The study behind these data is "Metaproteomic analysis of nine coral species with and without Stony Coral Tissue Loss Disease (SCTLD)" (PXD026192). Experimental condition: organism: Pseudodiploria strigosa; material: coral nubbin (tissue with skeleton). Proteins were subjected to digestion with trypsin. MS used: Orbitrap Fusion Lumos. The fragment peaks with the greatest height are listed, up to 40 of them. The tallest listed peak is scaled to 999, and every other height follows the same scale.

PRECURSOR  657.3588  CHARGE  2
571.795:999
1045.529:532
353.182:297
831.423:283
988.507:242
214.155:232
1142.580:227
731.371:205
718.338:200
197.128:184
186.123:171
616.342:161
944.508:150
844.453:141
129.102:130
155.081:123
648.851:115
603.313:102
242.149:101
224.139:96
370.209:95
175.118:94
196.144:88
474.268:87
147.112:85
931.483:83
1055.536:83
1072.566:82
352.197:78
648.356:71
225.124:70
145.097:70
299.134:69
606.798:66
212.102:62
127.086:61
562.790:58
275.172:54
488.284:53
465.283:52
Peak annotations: 129.102 y1-H2O, 147.112 y1, 214.155 a2, 224.139 b2-H2O, 225.124 b2-NH3, 242.149 b2, 275.172 y2, 352.197 b3-H2O, 353.182 b3-NH3, 370.209 b3, 465.283 b4-H2O, 474.268 y4, 603.313 y5, 648.356 parent-H2O 2+, 648.851 parent-NH3 2+, 718.338 y6, 831.423 y7, 944.508 y8, 1055.536 y9-NH3, 1072.566 y9
Match: QLQIIDEAQQK (99%)
PTMs: none
Chemical formula: C56H96N16O20
Calculated monoisotopic mass: 1312.6987 Da
Share of listed intensity explained: 40%
Backbone bonds with an ion: 8 of 10